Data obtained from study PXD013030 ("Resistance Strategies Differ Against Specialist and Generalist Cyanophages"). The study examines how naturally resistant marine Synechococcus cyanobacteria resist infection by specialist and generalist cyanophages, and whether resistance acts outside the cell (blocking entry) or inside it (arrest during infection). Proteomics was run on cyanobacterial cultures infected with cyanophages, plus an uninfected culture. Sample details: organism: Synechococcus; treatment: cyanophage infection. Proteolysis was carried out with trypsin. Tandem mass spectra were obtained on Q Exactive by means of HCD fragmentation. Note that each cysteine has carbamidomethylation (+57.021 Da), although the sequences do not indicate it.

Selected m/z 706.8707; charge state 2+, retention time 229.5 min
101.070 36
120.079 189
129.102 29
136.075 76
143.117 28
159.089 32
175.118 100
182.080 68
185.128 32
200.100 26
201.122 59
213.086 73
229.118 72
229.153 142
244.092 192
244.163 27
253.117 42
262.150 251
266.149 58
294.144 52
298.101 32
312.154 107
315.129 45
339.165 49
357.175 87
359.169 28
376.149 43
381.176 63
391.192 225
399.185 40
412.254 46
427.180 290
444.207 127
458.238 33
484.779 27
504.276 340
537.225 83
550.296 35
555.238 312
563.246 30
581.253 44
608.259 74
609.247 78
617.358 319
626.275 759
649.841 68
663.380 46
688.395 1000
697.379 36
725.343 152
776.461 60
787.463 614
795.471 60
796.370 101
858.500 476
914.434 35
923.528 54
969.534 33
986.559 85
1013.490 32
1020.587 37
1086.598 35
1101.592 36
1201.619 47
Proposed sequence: [-17.0265]-QSLDQAVALLESR
Confidence: 99%
Lower-ranked matches: none
Modifications: cyclisation to pyroglutamate on the N-terminus
Formula: C60H101N17O22
Bonds covered: 10 of 12
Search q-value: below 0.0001
Measured neutral mass: 1411.727 Da
Residues whose order the peaks leave open: Q1-L3
Peak assignments:
101.070 imm. Q
175.118 y1
185.128 int AL
200.100 int QA
201.122 int SL
229.118 int LD
244.092 int DQ
262.150 y2
294.144 b3-H2O
312.154 b3
315.129 int DQA
357.175 int LDQ
391.192 y3
399.185 a4
427.180 b4
444.207 int SLDQ
484.779 y9-H2O++
504.276 y4
537.225 b5-H2O
555.238 b5
608.259 b6-H2O
609.247 b6-NH3
617.358 y5
626.275 b6
688.395 y6
725.343 b7
787.463 y7
858.500 y8
969.534 y9-NH3
986.559 y9
1101.592 y10